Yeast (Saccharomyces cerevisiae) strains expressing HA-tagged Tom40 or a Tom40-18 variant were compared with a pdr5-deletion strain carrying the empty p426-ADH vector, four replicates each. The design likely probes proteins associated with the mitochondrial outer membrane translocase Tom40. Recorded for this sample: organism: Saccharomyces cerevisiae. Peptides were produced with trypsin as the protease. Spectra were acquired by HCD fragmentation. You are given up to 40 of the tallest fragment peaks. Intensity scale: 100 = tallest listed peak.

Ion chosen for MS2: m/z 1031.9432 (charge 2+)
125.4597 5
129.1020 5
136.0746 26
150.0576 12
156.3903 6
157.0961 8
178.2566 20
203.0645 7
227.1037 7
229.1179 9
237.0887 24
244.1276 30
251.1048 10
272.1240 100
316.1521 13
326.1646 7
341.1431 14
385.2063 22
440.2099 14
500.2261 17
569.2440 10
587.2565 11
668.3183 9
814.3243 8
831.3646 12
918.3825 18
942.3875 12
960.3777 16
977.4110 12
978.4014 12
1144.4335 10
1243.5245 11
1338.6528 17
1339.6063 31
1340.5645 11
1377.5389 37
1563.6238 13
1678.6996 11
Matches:
1. DGVLDSVTDQDSKDSTYSM (high)
Bond coverage: 9 of 18
Annotated peaks:
272.1240,b3
1377.5389,y12
244.1276,a3
136.0746,immonium Y
237.0887,y2
385.2063,b4
918.3825,y8
500.2261,b5
1563.6238,y14
831.3646,y7
150.0576,y1
1678.6996,y15
587.2565,b6
1144.4335,y10-NH3
569.2440,b6-H2O
668.3183,b7-H2O
229.1179,int. LD
814.3243,y7-NH3
157.0961,int. GV
203.0645,int. DS
129.1020,int. GV-CO